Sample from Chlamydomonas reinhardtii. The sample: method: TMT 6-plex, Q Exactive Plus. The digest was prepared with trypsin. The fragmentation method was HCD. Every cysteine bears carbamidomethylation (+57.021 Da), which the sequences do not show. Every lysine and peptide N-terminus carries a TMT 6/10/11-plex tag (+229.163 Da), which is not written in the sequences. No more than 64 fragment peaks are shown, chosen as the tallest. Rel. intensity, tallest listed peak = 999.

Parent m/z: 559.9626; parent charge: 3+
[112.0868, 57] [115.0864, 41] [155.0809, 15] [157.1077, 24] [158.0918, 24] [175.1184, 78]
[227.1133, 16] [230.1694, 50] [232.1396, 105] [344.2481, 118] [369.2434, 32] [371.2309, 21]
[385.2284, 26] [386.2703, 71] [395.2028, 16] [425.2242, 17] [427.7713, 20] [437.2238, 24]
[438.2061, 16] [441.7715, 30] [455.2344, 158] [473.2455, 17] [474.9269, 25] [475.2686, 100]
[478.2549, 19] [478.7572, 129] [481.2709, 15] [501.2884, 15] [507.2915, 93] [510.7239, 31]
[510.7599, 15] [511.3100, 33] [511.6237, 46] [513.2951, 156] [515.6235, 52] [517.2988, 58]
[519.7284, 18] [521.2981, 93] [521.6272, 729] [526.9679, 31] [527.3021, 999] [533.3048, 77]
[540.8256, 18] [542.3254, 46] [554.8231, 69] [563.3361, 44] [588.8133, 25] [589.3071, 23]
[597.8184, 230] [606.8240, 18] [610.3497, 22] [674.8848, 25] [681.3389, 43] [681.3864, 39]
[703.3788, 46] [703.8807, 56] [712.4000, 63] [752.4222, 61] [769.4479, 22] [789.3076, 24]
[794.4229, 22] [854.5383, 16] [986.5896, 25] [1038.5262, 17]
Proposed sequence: RPGSAALSRPGS(ph)GR
How sure: likely, 80%
Close rivals: RPGSAALS(ph)RPGSGR (long shot, 10%)
Too few site-determining ions to place the modification firmly.
Assigned peaks (first sequence):
Imm-R-NH3	112.0868
PG internal	155.0809
y1-H2O	157.1077
y1-NH3	158.0918
y1	175.1184
intact tag	230.1694
y2	232.1396
b6 2+	385.2284
b1	386.2703
b7 2+	441.7715
y5-H3PO4	455.2344
prec-H3PO4 3+	527.3021
b9-NH3 2+	554.8231
b9 2+	563.3361
y13-H3PO4 2+	597.8184
b4-NH3	610.3497
b12-H3PO4 2+	674.8848
b5-NH3	681.3864
b6-NH3	752.4222
b6	769.4479